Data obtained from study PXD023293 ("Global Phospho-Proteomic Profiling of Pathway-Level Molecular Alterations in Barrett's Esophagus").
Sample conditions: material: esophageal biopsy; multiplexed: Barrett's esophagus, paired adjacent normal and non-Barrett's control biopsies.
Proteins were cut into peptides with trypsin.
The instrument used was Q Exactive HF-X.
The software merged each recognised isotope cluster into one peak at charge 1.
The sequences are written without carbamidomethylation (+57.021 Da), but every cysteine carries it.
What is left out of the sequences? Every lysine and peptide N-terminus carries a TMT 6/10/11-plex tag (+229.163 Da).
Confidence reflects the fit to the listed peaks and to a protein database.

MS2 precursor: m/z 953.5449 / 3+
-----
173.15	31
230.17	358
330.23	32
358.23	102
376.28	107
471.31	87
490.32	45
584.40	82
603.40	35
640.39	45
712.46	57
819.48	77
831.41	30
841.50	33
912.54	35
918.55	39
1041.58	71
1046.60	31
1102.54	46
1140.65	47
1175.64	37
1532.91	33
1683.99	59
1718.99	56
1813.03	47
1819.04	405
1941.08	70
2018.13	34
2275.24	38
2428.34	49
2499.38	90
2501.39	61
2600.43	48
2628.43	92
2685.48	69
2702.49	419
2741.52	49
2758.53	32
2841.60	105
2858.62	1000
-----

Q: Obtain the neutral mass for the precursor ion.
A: 2857.613 Da. Working: subtract the proton mass 1.00728 from the m/z, then multiply by 3.

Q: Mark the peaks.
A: 376.28: y1 | 490.32: y2 | 603.40: y3 | 819.48: y5 | 918.55: y6 | 1046.60: y7 | 1175.64: y8 | 1532.91: y9 | 1718.99: y10 | 2018.13: y13 | 2275.24: y15 | 2501.39: y17 | 358.23: b1 | 471.31: b2 | 584.40: b3 | 712.46: b4 | 841.50: b5 | 912.54: b6 | 1041.58: b7 | 1140.65: b8 | 1683.99: b10 | 1813.03: b11 | 1941.08: b12 | 330.23: a1 | 2858.62: precursor | 230.17: cleaved tag

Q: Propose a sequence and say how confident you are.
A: QLLQEAEVWKEQVSELNK
P(correct): 99%

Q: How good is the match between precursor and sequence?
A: Referenced to the computed m/z of 953.5459, the error is -1.0 ppm.

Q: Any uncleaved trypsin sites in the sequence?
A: Cleavage was missed after K10, for a total of 1.

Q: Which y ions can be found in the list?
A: y1, y2, y3, y5, y6, y7, y8, y9, y10, y13, y15 and y17.